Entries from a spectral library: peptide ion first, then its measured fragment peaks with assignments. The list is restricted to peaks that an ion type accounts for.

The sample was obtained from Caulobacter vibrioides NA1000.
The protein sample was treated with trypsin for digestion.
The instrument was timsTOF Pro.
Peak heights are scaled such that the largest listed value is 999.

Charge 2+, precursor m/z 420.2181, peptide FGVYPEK
258.145 (I=72) y2-H2O,
276.154 (I=94) y2,
304.166 (I=18) b3,
320.158 (I=39) internal GVY,
373.208 (I=999) y3,
390.164 (I=38) internal YPE,
518.262 (I=39) y4-H2O,
536.272 (I=487) y4,
635.335 (I=56) y5,
674.349 (I=16) y6-H2O,
692.358 (I=377) y6
ID confidence: 0.99